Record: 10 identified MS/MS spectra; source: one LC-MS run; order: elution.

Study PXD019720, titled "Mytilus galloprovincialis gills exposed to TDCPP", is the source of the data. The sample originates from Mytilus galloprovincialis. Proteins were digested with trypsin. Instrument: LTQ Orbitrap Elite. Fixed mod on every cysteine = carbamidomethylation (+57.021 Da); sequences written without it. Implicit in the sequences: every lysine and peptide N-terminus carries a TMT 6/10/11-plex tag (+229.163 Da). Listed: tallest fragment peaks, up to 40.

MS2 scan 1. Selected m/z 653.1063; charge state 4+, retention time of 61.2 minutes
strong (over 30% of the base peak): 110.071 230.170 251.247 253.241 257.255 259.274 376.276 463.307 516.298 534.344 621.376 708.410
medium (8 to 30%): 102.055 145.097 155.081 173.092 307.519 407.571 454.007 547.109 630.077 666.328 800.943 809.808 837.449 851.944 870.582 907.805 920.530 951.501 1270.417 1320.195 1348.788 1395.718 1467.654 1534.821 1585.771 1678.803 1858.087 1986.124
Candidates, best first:
- SAQHGQLRPLPGETAESSASK [very likely]
Interpreted peaks:
102.055: imm(E)
110.071: imm(H)
145.097: internal TA-CO
155.081: internal PG
173.092: internal TA
230.170: tag ion
376.276: y(1)
463.307: y(2)
516.298: b(3)
534.344: y(3)
621.376: y(4)
708.410: y(5)
800.943: b(13)++
837.449: y(6)
951.501: b(16)++

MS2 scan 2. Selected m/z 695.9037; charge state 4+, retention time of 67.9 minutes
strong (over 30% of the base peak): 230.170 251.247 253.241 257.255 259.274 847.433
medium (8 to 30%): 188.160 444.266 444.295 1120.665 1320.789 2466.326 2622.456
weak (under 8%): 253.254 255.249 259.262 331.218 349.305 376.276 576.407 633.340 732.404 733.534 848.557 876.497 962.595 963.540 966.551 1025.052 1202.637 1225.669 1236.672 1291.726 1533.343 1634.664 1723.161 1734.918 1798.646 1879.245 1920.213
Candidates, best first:
- TTSNVDKQQSLSANDKK [very likely]
Interpreted peaks:
230.170: tag ion
331.218: b(1)
376.276: y(1)
633.340: b(4)
732.404: b(5)
733.534: y(2)
847.433: b(6)
848.557: y(3)
962.595: y(4)
1120.665: y(6)
1320.789: y(8)

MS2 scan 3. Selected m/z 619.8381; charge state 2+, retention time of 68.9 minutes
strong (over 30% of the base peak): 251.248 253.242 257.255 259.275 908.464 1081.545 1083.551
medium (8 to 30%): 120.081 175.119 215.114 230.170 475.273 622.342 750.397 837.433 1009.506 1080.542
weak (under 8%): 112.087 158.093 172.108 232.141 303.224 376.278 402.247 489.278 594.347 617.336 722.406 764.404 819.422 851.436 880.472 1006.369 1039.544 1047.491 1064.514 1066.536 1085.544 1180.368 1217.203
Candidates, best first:
- TGSFQSAVGR [near certain]
Interpreted peaks:
112.087: imm(R-NH3)
120.081: imm(F)
158.093: y(1)-NH3
175.119: y(1)
215.114: y(2)-NH3
230.170: tag ion
232.141: y(2)
303.224: a(1)
402.247: y(4)
475.273: b(3)
489.278: y(5)
594.347: a(4)
617.336: y(6)
622.342: b(4)
722.406: a(5)
750.397: b(5)
764.404: y(7)
819.422: b(6)-H2O
837.433: b(6)
851.436: y(8)
880.472: a(7)
908.464: b(7)

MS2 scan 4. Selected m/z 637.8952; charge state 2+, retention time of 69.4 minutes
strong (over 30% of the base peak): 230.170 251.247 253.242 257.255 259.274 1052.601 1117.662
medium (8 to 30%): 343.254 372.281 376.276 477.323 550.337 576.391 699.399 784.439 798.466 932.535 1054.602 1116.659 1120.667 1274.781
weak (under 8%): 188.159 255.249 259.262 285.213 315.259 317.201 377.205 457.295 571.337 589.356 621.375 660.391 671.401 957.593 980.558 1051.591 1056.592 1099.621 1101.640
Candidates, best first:
- LNNQVTK [very likely]
Interpreted peaks:
230.170: tag ion
315.259: a(1)
343.254: b(1)
376.276: y(1)
457.295: b(2)
477.323: y(2)
571.337: b(3)
576.391: y(3)
671.401: a(4)
699.399: b(4)
798.466: b(5)
932.535: y(6)
1274.781: precursor

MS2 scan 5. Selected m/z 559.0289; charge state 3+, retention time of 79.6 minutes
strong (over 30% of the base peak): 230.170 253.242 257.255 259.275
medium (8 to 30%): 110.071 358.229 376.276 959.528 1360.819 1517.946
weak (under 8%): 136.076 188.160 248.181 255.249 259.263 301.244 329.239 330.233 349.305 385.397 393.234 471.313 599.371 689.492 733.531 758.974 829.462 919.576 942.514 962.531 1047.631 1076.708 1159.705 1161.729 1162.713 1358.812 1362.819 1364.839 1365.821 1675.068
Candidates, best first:
- QQITEKLK [very likely]
Interpreted peaks:
230.170: tag ion
330.233: a(1)
358.229: b(1)
376.276: y(1)
599.371: b(3)
829.462: b(5)
1076.708: y(5)
1675.068: precursor

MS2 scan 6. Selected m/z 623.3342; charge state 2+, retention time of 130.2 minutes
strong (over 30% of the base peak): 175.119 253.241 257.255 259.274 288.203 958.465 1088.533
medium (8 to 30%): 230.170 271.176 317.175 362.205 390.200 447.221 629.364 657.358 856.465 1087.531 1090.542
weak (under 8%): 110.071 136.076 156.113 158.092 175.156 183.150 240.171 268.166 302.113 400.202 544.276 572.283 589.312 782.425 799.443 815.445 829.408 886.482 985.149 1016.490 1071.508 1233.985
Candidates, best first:
- CGPIWDLR [near certain]
Interpreted peaks:
158.092: y(1)-NH3
175.119: y(1)
230.170: tag ion
268.166: internal GPI
271.176: y(2)-NH3
288.203: y(2)
302.113: internal WD
362.205: a(1)
390.200: b(1)
447.221: b(2)
544.276: b(3)
572.283: y(4)-NH3
589.312: y(4)
629.364: a(4)
657.358: b(4)
782.425: y(6)-NH3
799.443: y(6)
856.465: y(7)
958.465: b(6)

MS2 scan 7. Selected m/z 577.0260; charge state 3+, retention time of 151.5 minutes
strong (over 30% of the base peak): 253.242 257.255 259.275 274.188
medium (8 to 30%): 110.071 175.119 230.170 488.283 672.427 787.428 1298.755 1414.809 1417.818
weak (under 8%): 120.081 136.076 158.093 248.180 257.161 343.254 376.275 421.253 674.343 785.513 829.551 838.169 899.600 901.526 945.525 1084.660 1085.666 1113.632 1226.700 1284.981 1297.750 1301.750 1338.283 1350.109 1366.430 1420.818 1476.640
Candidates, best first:
- IKEILADVDVR [near certain]
Interpreted peaks:
158.093: y(1)-NH3
175.119: y(1)
230.170: tag ion
257.161: y(2)-NH3
274.188: y(2)
343.254: b(1)
488.283: y(4)
674.343: y(6)
787.428: y(7)
829.551: b(3)

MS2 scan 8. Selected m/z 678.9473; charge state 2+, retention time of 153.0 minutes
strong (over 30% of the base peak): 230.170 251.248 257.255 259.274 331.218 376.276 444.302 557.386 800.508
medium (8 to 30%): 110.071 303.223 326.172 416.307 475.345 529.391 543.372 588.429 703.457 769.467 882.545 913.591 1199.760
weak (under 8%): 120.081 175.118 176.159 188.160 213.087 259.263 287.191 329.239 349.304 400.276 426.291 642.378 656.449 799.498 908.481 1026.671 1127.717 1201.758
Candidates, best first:
- TLIPDLVK [near certain]
Interpreted peaks:
213.087: internal PD
230.170: tag ion
303.223: a(1)
326.172: internal IPD
331.218: b(1)
376.276: y(1)
416.307: a(2)
426.291: b(2)-H2O
444.302: b(2)
475.345: y(2)
529.391: a(3)
557.386: b(3)
588.429: y(3)
703.457: y(4)
769.467: b(5)
800.508: y(5)
882.545: b(6)
913.591: y(6)
1026.671: y(7)

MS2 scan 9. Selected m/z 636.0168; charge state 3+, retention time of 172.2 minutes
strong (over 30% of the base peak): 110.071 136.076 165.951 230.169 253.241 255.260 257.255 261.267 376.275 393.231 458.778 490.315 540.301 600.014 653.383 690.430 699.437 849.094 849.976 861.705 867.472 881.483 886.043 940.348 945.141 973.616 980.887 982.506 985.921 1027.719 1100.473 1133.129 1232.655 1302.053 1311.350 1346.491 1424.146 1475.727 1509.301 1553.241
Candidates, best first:
- YFLVDDYASLNK [near certain]
Interpreted peaks:
136.076: imm(Y)
230.169: tag ion
376.275: y(1)
393.231: b(1)
490.315: y(2)
540.301: b(2)
653.383: b(3)
690.430: y(4)
867.472: b(5)
982.506: b(6)

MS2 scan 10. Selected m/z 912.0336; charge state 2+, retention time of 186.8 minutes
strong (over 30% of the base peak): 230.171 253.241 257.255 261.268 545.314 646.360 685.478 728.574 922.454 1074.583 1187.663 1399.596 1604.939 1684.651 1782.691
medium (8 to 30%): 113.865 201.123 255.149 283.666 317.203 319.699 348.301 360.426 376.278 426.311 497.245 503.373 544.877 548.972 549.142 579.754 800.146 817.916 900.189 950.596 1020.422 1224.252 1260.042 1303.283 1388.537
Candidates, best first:
- SLDTVTLDLLM(ox)K [near certain]
Interpreted peaks:
230.171: tag ion
317.203: b(1)
376.278: y(1)
545.314: b(3)
646.360: b(4)
685.478: y(4)-CH4SO
1074.583: b(8)
1187.663: b(9)